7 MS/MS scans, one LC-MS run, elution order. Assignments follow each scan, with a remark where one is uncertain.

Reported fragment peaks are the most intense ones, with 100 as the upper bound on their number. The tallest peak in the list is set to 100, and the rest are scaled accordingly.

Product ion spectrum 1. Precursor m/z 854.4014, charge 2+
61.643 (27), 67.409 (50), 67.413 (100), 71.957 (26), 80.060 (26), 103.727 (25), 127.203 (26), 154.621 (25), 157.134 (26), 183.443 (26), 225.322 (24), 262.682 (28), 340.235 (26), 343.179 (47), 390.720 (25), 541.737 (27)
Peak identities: none made
First choice: none found
Measured neutral mass: 1706.788 Da

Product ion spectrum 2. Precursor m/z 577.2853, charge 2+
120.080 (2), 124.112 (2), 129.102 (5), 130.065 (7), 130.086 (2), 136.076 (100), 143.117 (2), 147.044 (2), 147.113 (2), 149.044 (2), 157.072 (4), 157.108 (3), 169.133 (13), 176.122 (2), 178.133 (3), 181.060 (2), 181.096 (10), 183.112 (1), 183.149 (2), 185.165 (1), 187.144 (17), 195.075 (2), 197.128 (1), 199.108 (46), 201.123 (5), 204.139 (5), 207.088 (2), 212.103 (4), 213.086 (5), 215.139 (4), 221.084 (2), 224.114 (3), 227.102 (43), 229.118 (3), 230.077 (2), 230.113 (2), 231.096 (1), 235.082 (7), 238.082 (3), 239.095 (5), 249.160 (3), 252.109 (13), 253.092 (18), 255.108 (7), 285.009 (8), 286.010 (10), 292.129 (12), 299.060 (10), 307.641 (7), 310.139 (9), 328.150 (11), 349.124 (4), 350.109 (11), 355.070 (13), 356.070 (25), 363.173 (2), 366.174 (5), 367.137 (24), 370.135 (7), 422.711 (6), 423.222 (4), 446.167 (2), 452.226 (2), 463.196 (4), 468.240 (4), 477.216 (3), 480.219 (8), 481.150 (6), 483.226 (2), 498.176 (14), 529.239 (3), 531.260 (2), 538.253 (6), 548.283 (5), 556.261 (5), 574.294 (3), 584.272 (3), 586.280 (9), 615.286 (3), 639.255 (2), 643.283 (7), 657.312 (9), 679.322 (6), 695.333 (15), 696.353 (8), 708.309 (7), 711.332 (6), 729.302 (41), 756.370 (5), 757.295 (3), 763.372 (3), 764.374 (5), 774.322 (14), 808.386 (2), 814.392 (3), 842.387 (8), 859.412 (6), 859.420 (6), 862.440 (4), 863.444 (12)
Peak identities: none made
First choice: unassigned
Measured neutral mass: 1152.556 Da

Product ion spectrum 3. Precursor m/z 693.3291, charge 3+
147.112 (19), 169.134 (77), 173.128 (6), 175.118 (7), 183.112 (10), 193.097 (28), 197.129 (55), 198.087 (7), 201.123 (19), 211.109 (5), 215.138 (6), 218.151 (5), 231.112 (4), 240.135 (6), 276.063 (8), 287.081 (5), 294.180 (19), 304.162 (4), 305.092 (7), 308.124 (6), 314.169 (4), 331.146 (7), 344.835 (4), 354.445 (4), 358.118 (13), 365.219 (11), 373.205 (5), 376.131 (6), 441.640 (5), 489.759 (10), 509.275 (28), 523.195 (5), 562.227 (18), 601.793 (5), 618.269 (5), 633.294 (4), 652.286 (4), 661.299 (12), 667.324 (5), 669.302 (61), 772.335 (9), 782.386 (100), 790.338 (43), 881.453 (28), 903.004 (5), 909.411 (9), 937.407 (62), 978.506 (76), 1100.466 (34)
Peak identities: none made
First choice: none found
Measured neutral mass: 2076.965 Da

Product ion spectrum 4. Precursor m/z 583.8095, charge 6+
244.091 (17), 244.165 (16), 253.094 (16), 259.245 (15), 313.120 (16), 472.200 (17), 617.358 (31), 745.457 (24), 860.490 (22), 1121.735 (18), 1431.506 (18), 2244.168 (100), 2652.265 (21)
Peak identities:
- y7, 617.358
- y8, 745.457
- y9, 860.490
- y21, 2244.168
- b5, 472.200
- internal DAG, 244.091
- internal DH, 253.094
First choice: LDAGDILTQVEVPIEERDHVGTLHDKLSAAGAK
Match probability: 60%
Measured neutral mass: 3496.813 Da

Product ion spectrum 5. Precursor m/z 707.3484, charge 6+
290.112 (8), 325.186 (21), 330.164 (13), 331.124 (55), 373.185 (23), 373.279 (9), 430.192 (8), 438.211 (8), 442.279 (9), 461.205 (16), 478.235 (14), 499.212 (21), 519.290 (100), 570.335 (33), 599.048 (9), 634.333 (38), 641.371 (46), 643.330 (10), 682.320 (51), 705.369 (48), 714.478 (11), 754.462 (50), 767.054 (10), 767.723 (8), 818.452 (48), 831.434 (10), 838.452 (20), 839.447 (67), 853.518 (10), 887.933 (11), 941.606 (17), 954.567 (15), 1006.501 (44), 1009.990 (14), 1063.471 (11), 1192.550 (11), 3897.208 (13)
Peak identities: none made
First choice: none found
Measured neutral mass: 4238.047 Da

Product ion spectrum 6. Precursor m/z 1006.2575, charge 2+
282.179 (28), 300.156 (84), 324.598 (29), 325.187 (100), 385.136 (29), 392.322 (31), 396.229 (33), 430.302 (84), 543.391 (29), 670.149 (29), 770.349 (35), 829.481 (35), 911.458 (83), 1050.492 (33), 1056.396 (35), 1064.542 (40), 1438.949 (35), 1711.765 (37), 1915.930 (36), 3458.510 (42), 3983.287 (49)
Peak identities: none made
First choice: no reliable match
Measured neutral mass: 2010.500 Da

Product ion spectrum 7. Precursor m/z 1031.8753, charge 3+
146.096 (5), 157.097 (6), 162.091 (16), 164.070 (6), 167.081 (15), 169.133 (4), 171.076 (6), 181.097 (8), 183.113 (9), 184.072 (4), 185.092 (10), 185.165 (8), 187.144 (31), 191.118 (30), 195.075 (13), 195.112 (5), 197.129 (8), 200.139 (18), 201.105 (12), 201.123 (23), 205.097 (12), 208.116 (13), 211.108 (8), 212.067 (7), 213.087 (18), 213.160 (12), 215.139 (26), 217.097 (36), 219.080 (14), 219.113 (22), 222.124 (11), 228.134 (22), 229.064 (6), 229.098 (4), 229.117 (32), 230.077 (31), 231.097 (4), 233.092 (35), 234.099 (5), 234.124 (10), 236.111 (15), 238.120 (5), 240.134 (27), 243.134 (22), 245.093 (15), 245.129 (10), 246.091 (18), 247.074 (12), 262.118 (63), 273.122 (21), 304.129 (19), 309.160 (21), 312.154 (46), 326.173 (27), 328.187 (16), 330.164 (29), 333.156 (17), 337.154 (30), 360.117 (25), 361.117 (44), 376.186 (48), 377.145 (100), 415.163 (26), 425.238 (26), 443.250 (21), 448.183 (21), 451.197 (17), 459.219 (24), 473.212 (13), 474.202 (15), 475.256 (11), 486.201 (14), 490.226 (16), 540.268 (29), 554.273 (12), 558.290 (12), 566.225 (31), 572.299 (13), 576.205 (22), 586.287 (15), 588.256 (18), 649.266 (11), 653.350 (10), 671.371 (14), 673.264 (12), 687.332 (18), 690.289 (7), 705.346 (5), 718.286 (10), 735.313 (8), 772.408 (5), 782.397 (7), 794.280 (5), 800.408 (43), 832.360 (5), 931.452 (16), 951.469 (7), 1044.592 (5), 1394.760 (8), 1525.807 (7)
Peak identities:
- y9, 1044.592
- y13, 1394.760
- y14, 1525.807
- b2, 229.098
- b8, 832.360
- b9, 931.452
- a2, 201.105
First choice: MPPSSNAFVPSVAGLIMGGHVINELLSDIK
Match probability: 55%
Measured neutral mass: 3092.604 Da

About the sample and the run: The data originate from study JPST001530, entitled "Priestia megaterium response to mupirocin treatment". Organism: Priestia megaterium NBRC 15308 = ATCC 14581. The sample: strain: NBRC 15308 (ATCC 14581). Peptides were generated by digestion with trypsin. The mass spectrometer was Q Exactive.